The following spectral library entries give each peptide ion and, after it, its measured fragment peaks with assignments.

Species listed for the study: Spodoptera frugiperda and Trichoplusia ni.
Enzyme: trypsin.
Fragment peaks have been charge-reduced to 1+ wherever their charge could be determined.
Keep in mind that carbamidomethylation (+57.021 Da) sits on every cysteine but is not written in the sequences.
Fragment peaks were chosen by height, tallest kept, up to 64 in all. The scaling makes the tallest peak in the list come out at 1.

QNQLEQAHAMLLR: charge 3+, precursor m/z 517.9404
110.072 [0.51] = immonium H
120.081 [0.87]
129.066 [0.07]
129.102 [0.16]
130.086 [0.10]
136.076 [0.10]
147.113 [0.22]
158.092 [0.07] = y1-NH3
159.113 [0.08]
173.129 [0.23]
175.119 [0.54] = y1
181.061 [0.08]
183.113 [0.06]
191.118 [0.62]
197.129 [0.09]
198.087 [0.06]
200.139 [0.07]
201.123 [0.13]
209.056 [0.07]
209.103 [0.08]
217.137 [0.10]
219.113 [0.16]
225.098 [0.08] = b2-H2O
226.082 [0.19] = b2-NH3
240.098 [0.06]
243.109 [0.09] = b2
245.132 [0.13]
257.161 [0.20]
259.092 [0.07]
260.197 [0.10]
262.118 [0.06]
270.145 [0.07]
310.151 [0.06]
337.114 [0.06]
343.234 [0.23]
354.138 [0.09] = b3-NH3
369.156 [1.00]
401.287 [0.06] = y3
405.176 [0.08]
430.266 [0.13]
432.756 [0.08]
486.304 [0.07]
487.250 [0.08]
500.271 [0.07]
501.287 [0.08]
532.328 [0.17] = y4
533.250 [0.08]
590.298 [0.18]
603.364 [0.39] = y5
614.362 [0.08]
648.276 [0.22]
703.381 [0.14]
727.445 [0.10]
740.424 [0.42] = y6
747.345 [0.08]
800.396 [0.09]
811.460 [0.18] = y7
817.423 [0.34]
834.376 [0.20]
921.406 [0.21]
922.498 [0.09] = y8-NH3
939.518 [0.06] = y8
1050.550 [0.17] = y9-H2O
1068.560 [0.08] = y9
Chance of being right: 0.99

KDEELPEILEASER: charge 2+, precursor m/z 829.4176
129.102 [0.28]
136.076 [0.02]
147.113 [0.02]
158.092 [0.02] = y1-NH3
175.119 [0.23] = y1
195.113 [0.03]
197.165 [0.05]
209.092 [0.03]
212.139 [0.02]
213.123 [0.02]
217.082 [0.02] = int SE
226.119 [0.10] = b2-H2O
227.102 [0.07] = b2-NH3
244.129 [0.14] = b2
245.077 [0.05] = int DE
259.093 [0.03] = int EE
271.177 [0.02]
310.139 [0.02]
312.189 [0.03]
337.150 [0.02]
340.186 [0.05] = int ELP
342.215 [0.02]
355.161 [0.06] = b3-H2O
357.176 [0.07]
357.214 [0.06]
372.224 [0.04]
373.171 [0.06] = b3
374.120 [0.08] = int DEE
391.194 [0.02] = y3
439.183 [0.02]
462.231 [0.11] = y4
466.193 [0.02]
468.247 [0.02]
471.264 [0.02]
474.221 [0.02] = a4
484.204 [0.04] = b4-H2O
485.190 [0.03] = b4-NH3
487.200 [0.02] = int DEEL
502.214 [0.06] = b4
541.298 [0.02]
542.300 [0.05]
570.278 [0.03]
579.272 [0.02]
582.314 [0.02] = int PEILE
587.303 [0.13] = a5
591.273 [0.04] = y5
597.286 [0.06] = b5-H2O
615.298 [0.10] = b5
653.351 [0.02] = int PEILEA
704.357 [0.08] = y6
713.467 [0.04]
714.469 [0.33]
784.475 [0.03]
812.471 [0.16]
817.442 [0.08] = y7
946.486 [0.05] = y8
1025.518 [0.04] = y9-H2O
1043.536 [1.00] = y9
1077.486 [0.02]
1156.620 [0.14] = y10
1257.699 [0.02]
1285.667 [0.07] = y11
1414.702 [0.07] = y12
1529.733 [0.08] = y13
Chance of being right: 0.99

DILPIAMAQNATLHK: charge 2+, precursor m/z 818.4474
110.071 [0.57] = immonium H
120.081 [0.53]
122.071 [0.14]
129.102 [0.32] = y1-H2O
130.086 [0.13] = y1-NH3
132.077 [0.16]
133.043 [0.11]
136.076 [0.40]
147.113 [0.33] = y1
169.133 [0.11]
175.119 [0.36]
183.114 [0.08]
183.149 [0.87]
185.164 [0.39]
187.144 [0.33]
197.128 [0.25]
201.123 [1.00] = a2
211.144 [0.49]
213.086 [0.08]
213.159 [0.28]
215.139 [0.30]
216.097 [0.12]
219.113 [0.11]
226.082 [0.15]
228.134 [0.12]
229.118 [0.83] = b2
230.116 [0.11]
243.109 [0.51]
243.133 [0.08]
245.076 [0.10]
266.161 [0.11] = y2-H2O
275.172 [0.09]
282.181 [0.49] = int PIA
284.171 [0.23] = y2
310.211 [0.08]
313.129 [0.15]
326.170 [0.08]
327.202 [0.16]
339.162 [0.10]
342.204 [0.09] = b3
344.229 [0.10]
356.192 [0.25]
415.231 [0.14]
455.259 [0.18]
479.228 [0.14]
490.289 [0.09]
498.308 [0.08] = y4
561.274 [0.08]
683.383 [0.10] = y6
811.441 [0.12] = y7
882.481 [0.26] = y8
891.381 [0.21]
904.375 [0.09]
955.378 [0.17]
1004.470 [0.39]
1013.517 [0.29] = y9
1068.464 [0.23]
1084.557 [0.65] = y10
1117.560 [0.13]
1125.543 [0.09]
1148.582 [0.09]
1180.540 [0.20]
1294.691 [0.64] = y12
1309.584 [0.10]
Chance of being right: 0.99

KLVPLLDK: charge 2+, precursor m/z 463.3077
110.072 [0.03]
120.081 [0.03]
127.087 [0.10]
129.102 [1.00] = y1-H2O
130.086 [0.20] = y1-NH3
136.075 [0.03]
141.102 [0.11]
147.113 [0.33] = y1
169.097 [0.12]
175.119 [0.04]
183.149 [0.35]
185.165 [0.32] = int LV-CO
186.124 [0.51]
187.108 [0.04]
197.092 [0.03]
197.128 [0.04] = int VP
197.165 [0.18]
201.123 [0.03]
211.144 [0.46] = b4-NH3^2+
213.159 [0.21] = int LV
214.118 [0.06]
214.191 [0.03] = a2
224.175 [0.09] = b2-H2O
225.159 [0.18] = b2-NH3
226.118 [0.05]
242.186 [0.08] = b2
244.129 [0.04] = y2-H2O
260.196 [0.12]
262.139 [0.29] = y2
306.217 [0.04]
309.108 [0.03]
310.212 [0.08] = int LVP
313.259 [0.07] = a3
323.244 [0.13] = b3-H2O
324.119 [0.06]
324.226 [0.29] = b3-NH3
326.171 [0.05]
341.255 [0.13] = b3
342.129 [0.04]
375.223 [0.29] = y3
395.301 [0.04]
412.231 [0.04]
416.225 [0.06]
423.296 [0.05] = int LVPL
437.203 [0.03]
439.255 [0.31] = int PLLD
455.213 [0.06]
457.265 [0.05]
470.333 [0.34]
488.309 [0.07] = y4
503.256 [0.16]
538.323 [0.06]
551.392 [0.04] = b5
567.352 [0.05] = y5-H2O
585.360 [0.94] = y5
602.325 [0.12]
666.416 [0.04] = y6-H2O
684.428 [0.33] = y6
696.390 [0.04]
714.402 [0.09]
715.409 [0.20]
797.512 [0.16] = y7
908.581 [0.07]
925.607 [0.05] = prec
Chance of being right: 0.99